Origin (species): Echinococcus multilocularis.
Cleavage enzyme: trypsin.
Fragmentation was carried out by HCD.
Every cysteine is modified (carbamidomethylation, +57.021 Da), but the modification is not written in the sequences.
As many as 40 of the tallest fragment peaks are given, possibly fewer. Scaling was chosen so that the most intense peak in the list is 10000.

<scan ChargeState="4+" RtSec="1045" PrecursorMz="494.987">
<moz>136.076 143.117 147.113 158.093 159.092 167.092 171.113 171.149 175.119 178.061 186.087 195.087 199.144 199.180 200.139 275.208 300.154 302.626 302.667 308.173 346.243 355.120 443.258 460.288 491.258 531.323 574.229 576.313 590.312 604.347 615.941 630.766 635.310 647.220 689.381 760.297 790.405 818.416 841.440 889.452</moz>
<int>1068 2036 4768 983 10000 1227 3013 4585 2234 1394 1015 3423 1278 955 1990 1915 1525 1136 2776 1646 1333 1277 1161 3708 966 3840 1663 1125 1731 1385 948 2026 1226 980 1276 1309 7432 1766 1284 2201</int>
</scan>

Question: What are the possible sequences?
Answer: IGHCYEKQEDWANAKK 0.99

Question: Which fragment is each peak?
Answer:
* 136.076 = immonium Y
* 143.117 = a2+
* 147.113 = y1+
* 158.093 = int AN-CO
* 159.092 = immonium W
* 167.092 = int GH-CO
* 171.113 = b2+
* 186.087 = int AN
* 195.087 = int GH
* 200.139 = int AK
* 275.208 = y2+
* 308.173 = b3+
* 346.243 = y3+
* 355.120 = int GHC
* 443.258 = y4-NH3+
* 460.288 = y4+
* 531.323 = y5+
* 630.766 = b10++
* 760.297 = b6+

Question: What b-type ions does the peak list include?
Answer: b2, b3, b6 and b10.